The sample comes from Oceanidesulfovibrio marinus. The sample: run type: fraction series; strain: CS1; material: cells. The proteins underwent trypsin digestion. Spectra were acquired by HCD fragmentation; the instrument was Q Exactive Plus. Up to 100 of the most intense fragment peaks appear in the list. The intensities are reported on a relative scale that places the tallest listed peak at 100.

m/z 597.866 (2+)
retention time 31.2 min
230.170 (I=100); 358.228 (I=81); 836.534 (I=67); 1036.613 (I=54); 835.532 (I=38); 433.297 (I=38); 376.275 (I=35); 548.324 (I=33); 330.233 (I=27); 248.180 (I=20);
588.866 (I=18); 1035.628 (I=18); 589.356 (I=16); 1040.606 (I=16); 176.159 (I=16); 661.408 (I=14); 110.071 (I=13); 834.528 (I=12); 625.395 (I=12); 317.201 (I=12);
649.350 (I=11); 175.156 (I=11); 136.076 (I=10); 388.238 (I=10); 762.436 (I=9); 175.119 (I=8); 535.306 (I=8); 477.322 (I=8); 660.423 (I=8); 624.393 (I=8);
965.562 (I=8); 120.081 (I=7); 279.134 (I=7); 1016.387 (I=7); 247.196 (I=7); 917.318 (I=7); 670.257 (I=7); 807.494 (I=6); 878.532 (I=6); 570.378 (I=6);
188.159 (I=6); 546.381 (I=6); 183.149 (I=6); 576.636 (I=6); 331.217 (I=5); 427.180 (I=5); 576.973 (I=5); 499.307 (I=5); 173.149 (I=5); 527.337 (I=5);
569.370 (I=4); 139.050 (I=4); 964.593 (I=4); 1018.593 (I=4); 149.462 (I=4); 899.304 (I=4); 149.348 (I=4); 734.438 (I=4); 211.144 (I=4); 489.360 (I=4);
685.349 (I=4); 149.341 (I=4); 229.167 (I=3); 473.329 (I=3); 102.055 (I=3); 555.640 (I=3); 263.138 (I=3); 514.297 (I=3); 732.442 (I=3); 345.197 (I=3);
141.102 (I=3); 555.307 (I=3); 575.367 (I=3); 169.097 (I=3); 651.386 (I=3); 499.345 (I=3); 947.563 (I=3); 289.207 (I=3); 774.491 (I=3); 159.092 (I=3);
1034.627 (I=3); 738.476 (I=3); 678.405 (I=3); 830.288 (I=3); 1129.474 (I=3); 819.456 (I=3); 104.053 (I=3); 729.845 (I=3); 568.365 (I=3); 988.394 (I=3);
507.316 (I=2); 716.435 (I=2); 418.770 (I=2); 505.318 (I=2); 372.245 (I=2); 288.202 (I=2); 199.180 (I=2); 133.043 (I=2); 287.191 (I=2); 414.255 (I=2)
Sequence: [TMT6plex]-SAFNIGK[TMT6plex] [99%]
Chemical formula: C49[13C]8H93N11[15N]2O14
Theoretical neutral mass: 1193.7174 Da
Cleavages seen: 6 of 6
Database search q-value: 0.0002
Observed mass: 1193.717 Da
Assignments: 120.081 = immonium F; 230.170 = intact tag; 289.207 = a1; 317.201 = b1; 376.275 = y1; 388.238 = b2; 433.297 = y2; 507.316 = a3; 535.306 = b3; 546.381 = y3; 589.356 = precursor-NH3²⁺; 649.350 = b4; 660.423 = y4; 734.438 = a5; 762.436 = b5; 807.494 = y5; 819.456 = b6; 878.532 = y6